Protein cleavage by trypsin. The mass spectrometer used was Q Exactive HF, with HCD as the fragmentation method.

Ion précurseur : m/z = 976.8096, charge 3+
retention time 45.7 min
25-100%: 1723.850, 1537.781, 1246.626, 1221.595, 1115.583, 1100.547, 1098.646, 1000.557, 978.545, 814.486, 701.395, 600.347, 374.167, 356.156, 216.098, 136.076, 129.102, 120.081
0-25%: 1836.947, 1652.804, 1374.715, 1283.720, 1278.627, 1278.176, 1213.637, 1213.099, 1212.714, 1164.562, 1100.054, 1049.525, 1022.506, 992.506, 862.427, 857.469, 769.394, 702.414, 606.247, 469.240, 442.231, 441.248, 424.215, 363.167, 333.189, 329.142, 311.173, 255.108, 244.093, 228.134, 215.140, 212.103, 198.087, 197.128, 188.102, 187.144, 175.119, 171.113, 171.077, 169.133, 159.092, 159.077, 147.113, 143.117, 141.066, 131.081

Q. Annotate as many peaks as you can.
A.
y1 +R: 175.119
y3 +SA: 333.189
y6 +PGL: 600.347
y7 +T: 701.395
y8 +L: 814.486
y9 +W: 1000.557
y10 +D: 1115.583
y11 +M: 1246.626
y12 +K: 1374.715
y13 +Y: 1537.781
y13^2: 769.394
y14 +D: 1652.804
y15 +A: 1723.850
y15^2: 862.427
y16 +I: 1836.947
y17^2 +F: 992.506
y18^2 +N: 1049.525
y19^2 +T: 1100.054
y20^2 +E: 1164.562
y21^2 +N: 1221.595
b2 +GT: 159.077
b4 +NT: 374.167
b2-H2O: 141.066
b3-H2O: 255.108
b4-H2O: 356.156
b5-H2O: 469.240
a2: 131.081
internal GL-CO: 143.117
internal GL: 171.113
internal TI-CO: 187.144
internal TN-CO: 188.102
internal TI-H2O: 197.128
internal TN-H2O: 198.087
internal TI: 215.140
internal TN: 216.098
internal IN: 228.134
internal NE: 244.093
internal TNF: 363.167
imm F: 120.081
imm Y: 136.076
imm W: 159.092
y19^2 13C: 1100.547

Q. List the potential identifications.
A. GTNTINETNFIADYKMDWLTPGLSAR
Chance of being right: 99%

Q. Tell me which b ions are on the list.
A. b2 and b4.

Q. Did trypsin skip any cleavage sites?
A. The sequence shows 1: after K15.

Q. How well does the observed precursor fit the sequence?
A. Theoretical m/z = 976.8114, thus error = -1.8 ppm.

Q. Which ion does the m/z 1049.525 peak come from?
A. What appears at m/z 1049.525 is y18^2, namely the last 18 residues (NFIADYKMDWLTPGLSAR), charge 2+.